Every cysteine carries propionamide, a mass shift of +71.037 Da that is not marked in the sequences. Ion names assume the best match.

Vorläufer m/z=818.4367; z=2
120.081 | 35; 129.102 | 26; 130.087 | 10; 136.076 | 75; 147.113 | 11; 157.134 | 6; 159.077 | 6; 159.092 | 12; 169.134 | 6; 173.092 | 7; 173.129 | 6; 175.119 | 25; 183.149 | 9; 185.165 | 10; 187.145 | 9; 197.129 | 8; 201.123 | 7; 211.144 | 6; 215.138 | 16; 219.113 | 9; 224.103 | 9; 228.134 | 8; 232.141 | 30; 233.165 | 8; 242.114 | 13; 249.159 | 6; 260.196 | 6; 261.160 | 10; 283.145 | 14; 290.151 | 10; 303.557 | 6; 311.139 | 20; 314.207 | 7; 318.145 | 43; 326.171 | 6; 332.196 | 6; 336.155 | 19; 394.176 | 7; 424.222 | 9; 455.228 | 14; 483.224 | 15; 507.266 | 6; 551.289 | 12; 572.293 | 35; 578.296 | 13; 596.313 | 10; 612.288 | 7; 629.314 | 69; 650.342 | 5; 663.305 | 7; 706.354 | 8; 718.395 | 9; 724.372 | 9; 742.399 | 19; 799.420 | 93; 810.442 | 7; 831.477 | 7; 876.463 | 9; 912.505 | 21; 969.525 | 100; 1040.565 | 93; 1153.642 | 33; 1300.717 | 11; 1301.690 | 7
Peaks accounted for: 120.081 (F immonium), 136.076 (Y immonium), 159.092 (W immonium), 173.092 (b2), 175.119 (y1), 228.134 (int. GLG), 232.141 (y2), 233.165 (int. FL-CO), 261.160 (int. FL), 283.145 (int. YF-CO), 311.139 (int. YF), 318.145 (b3-H2O), 332.196 (int. FLA), 336.155 (b3), 424.222 (int. YFL), 455.228 (a4), 483.224 (b4), 572.293 (y5), 578.296 (b5-H2O), 596.313 (b5), 612.288 (y6-NH3), 629.314 (y6), 706.354 (b7-H2O), 724.372 (b7), 742.399 (y7), 799.420 (y8), 876.463 (b9-H2O), 912.505 (y9), 969.525 (y10), 1040.565 (y11), 1153.642 (y12), 1300.717 (y13)
Likeliest peptide: ATYFLAGLGLGPGWGR
Estimated confidence: 99%
Mods: none
Molecular formula: C78H114N20O19
Calculated monoisotopic mass: 1634.8569 Da
Precursor error: +1.2 ppm
Explained intensity: 76%
Cleavages seen: 12 of 15
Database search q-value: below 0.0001
Organism: Bos taurus
Precursor neutral mass: 1634.859 Da

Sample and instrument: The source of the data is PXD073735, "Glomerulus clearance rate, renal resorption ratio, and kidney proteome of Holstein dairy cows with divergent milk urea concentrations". This sample is of Bos taurus origin. Sample details: strain: German Holstein; material: kidney cortex and medulla; medium: total mixed ration, 15% crude protein. Digest: trypsin. The spectra were recorded on Q Exactive HF.